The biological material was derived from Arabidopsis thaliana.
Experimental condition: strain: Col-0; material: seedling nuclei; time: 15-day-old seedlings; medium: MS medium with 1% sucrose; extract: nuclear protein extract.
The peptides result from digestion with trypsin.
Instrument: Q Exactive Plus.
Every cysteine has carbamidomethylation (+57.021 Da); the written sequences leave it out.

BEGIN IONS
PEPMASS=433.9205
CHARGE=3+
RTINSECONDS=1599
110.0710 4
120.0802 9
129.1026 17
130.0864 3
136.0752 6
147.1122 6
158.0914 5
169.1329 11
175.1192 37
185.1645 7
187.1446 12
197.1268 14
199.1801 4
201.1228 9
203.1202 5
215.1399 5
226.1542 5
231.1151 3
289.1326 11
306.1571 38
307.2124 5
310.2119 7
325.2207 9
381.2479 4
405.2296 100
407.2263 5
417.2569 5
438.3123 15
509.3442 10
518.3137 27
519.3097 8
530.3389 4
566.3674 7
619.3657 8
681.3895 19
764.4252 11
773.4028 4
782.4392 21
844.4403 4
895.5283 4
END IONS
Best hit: KPVIAGDTLVMR (prob. 99%)
Modifications: none; Backbone bonds with an ion: 10 of 11; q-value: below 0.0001; Stretches of unproven order: K1-P2
Annotated peaks: {"y1 +R": 175.1192, "y2 +M": 306.1571, "y3 +V": 405.2296, "y3^2": 203.1202, "y4 +L": 518.3137, "y5 +T": 619.3657, "b2 +KP": 226.1542, "b3 +V": 325.2207, "b4 +I": 438.3123, "b5 +A": 509.3442, "b6 +G": 566.3674, "b7 +D": 681.3895, "b8 +T": 782.4392, "b9 +L": 895.5283, "y1-NH3": 158.0914, "y2-NH3": 289.1326, "y7-H2O": 773.4028, "y8-H2O": 844.4403, "b3-H2O": 307.2124, "b8-H2O": 764.4252, "int(PV-CO)": 169.1329, "int(TL-CO)": 187.1446, "int(PV)": 197.1268, "int(TL)": 215.1399, "int(VM)": 231.1151, "int(PVI)": 310.2119, "int(PVIA)": 381.2479}